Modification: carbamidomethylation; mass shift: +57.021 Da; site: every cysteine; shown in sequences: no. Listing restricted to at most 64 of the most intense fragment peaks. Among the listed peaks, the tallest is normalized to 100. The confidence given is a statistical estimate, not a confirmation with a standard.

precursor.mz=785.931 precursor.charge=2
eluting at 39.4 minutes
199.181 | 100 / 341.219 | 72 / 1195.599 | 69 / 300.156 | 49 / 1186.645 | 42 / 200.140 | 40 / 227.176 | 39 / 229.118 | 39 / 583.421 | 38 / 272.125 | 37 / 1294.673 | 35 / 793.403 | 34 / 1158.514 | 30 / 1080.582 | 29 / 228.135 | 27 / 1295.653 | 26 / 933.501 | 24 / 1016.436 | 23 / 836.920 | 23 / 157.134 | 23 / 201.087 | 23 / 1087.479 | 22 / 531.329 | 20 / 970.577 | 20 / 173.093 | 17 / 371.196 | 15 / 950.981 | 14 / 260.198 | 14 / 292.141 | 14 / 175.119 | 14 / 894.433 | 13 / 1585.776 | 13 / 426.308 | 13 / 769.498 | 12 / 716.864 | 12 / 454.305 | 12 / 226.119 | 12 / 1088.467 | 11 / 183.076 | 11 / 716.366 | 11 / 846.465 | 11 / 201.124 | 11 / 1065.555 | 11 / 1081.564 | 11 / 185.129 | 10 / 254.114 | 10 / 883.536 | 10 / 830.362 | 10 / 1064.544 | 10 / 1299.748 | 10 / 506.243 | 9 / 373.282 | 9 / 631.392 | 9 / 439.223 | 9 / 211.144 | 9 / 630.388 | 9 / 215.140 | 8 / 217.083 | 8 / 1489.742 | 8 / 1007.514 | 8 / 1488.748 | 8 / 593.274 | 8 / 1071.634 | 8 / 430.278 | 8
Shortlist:
  EAAIDTSNWPLLLK, almost certain, 99%
Modified residues: none
Elemental formula: C72H115N17O22
Calculated mass: 1569.8403 Da
Matched intensity: 20%
Bonds covered: 10 of 13
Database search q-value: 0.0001
Measured neutral mass: 1569.847 Da
Stretches of unproven order: E1-A2, P10-L11, L13-K14
What each peak is:
173.093 → a2+
183.076 → b2-H2O+
201.087 → b2+
254.114 → b3-H2O+
260.198 → y2+
272.125 → b3+
373.282 → y3+
583.421 → y5+
769.498 → y6+
883.536 → y7+
970.577 → y8+
1071.634 → y9+
1186.645 → y10+
1299.748 → y11+
Further peaks fit a co-eluting peptide: IDALAAWEDFYEK, charge 2, m/z 785.88; its peaks: b2+ 229.118, b3+ 300.156, y3+ 439.223, y6+ 830.362, y7+ 1016.436, y8+ 1087.479, y9+ 1158.514

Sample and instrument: Conditions of this sample: organism: Plasmodium falciparum; strain: NF54; extract: streptavidin pull-down of biotinylated proteins; method: nanoLC-MS/MS Orbitrap Exploris 480 DDA positive mode. The enzyme used for digestion was trypsin. The experiment used HCD for fragmentation.